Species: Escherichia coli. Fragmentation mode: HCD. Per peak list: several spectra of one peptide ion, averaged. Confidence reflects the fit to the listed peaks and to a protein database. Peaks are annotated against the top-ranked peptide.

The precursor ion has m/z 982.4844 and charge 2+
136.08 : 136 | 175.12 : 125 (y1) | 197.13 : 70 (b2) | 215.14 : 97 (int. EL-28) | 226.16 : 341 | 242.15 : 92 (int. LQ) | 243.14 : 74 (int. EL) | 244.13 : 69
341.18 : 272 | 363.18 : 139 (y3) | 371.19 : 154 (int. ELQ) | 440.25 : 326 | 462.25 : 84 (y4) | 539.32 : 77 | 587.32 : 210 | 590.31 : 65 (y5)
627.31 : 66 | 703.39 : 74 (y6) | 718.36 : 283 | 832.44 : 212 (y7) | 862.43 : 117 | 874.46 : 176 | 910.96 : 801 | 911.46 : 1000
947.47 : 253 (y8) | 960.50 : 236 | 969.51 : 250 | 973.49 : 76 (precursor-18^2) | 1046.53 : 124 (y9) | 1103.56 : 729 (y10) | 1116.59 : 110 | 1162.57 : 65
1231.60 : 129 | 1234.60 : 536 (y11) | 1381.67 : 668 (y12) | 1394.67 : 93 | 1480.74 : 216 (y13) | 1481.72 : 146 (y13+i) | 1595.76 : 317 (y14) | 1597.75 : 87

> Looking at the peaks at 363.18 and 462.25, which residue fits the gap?
The gap equals 99.07 and corresponds to valine (V), which has a residue mass of 99.07.

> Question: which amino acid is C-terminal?
It is arginine (R).

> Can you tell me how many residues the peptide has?
Residues: 17.

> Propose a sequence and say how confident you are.
- VPK[Carboxy]DVFMGVDELQVGMR: 0.99

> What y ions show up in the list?
y1, y3, y4, y5, y6, y7, y8, y9, y10, y11, y12, y13 and y14.

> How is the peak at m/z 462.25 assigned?
m/z 462.25 = y4; the last 4 residues (VGMR), charge 1+.

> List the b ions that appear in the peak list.
b2.